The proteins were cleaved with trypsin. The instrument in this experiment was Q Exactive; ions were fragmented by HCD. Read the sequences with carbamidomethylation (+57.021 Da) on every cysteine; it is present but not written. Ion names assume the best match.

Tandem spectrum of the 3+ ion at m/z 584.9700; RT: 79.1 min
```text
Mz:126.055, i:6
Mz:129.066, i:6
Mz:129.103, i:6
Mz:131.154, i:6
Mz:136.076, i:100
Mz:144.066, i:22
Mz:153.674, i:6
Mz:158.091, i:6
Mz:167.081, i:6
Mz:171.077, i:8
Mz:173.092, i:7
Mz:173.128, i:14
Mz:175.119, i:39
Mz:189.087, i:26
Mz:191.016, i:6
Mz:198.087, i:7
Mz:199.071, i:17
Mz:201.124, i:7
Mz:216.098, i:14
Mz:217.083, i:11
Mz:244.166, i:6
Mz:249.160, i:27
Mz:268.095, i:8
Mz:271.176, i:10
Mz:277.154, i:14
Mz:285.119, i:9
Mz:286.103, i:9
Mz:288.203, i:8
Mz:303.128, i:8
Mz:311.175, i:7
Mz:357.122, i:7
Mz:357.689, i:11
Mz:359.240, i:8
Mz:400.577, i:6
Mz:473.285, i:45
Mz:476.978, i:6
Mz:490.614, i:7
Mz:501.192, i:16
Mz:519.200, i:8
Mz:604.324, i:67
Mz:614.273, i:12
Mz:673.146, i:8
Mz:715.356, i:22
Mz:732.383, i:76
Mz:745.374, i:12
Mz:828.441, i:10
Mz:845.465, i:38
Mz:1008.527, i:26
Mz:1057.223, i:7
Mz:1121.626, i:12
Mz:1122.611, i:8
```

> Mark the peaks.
[(175.119, "y1 +R"), (288.203, "y2 +L"), (359.240, "y3 +A"), (473.285, "y4 +N"), (604.324, "y5 +M"), (732.383, "y6 +Q"), (845.465, "y7 +L"), (1008.527, "y8 +Y"), (1121.626, "y9 +L"), (217.083, "b2 +DT"), (519.200, "b5 +SQS"), (745.374, "b7 +IL"), (158.091, "y1-NH3"), (271.176, "y2-NH3"), (715.356, "y6-NH3"), (828.441, "y7-NH3"), (199.071, "b2-H2O"), (286.103, "b3-H2O"), (501.192, "b5-H2O"), (614.273, "b6-H2O"), (189.087, "a2"), (173.128, "internal SI-CO"), (198.087, "internal SQ-H2O"), (201.124, "internal SI"), (216.098, "internal SQ"), (249.160, "internal LY-CO"), (277.154, "internal LY"), (285.119, "internal SQS-H2O"), (303.128, "internal SQS"), (136.076, "Imm-Y")]

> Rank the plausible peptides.
DTSQSILYLQMNALR, probability 0.99